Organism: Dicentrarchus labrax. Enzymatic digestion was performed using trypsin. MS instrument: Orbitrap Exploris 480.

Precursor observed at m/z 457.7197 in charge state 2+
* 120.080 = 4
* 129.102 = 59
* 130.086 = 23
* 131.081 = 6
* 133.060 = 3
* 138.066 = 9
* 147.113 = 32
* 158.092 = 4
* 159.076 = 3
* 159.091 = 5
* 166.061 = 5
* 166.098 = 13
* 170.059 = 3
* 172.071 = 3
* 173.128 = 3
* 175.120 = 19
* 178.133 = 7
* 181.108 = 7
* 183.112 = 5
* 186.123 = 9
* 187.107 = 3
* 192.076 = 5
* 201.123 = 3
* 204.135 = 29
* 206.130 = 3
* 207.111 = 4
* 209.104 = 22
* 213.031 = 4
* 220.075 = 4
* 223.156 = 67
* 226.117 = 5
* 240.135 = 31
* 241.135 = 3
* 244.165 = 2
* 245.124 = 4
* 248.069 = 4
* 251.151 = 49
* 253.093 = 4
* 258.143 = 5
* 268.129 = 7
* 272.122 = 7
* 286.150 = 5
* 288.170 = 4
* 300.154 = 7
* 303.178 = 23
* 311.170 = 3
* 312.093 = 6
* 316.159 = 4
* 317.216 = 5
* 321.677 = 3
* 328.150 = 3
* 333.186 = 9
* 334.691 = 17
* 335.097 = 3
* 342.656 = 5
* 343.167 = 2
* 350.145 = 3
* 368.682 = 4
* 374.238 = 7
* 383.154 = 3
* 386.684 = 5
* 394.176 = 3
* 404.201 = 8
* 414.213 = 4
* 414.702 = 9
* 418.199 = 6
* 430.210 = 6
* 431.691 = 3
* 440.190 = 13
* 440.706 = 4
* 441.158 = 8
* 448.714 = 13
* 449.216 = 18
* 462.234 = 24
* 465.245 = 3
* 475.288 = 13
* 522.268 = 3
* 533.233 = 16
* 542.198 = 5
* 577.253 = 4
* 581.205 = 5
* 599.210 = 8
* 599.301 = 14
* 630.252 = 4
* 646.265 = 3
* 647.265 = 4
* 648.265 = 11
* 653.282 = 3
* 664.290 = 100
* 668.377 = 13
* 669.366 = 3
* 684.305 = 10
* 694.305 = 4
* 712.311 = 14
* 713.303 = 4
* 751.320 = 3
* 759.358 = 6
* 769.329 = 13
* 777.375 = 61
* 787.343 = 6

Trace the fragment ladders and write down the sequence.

For precursor m/z 457.7197 and charge 2+: neutral mass 913.425 Da.

Reading from the C-terminal end, the y series starts at water plus a proton (19.018):
y1 175.120: +156.102 = R
y3 333.186: +158.066 = a gap that could be A + S, or G + T
y4 462.234: +129.048 = E
y5 577.253: +115.019 = D
y6 664.290: +87.037 = S
y7 777.375: +113.085 = L/I
Taking the last y ion from MH+ leaves 137.06 = H

With a proton (1.007) as the starting point, the b ladder from the N-terminus reads:
b2 251.151: +250.144 = a gap that could be H + L/I
b 653.282: +402.131 = a gap, not read here
MH+ - H2O - last b ion: 243.14 = a gap that could be D + K, or R + S

The complement of y 333.186 lies 71.03 from b 653.282: A
The complement of y 175.120 lies 87.04 from b 653.282: S

HLSDEASR, calculated mass 913.425 Da, is the peptide that was matched. Telling L from I takes more than these masses.

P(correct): 0.99
Labelled peaks:
  175.120 y1
  333.186 y3
  462.234 y4
  577.253 y5
  664.290 y6
  777.375 y7
  251.151 b2
  653.282 b6
  158.092 y1-NH3
  245.124 y2-NH3
  316.159 y3-NH3
  647.265 y6-NH3
  759.358 y7-H2O
  223.156 a2
  448.714 prec-H2O++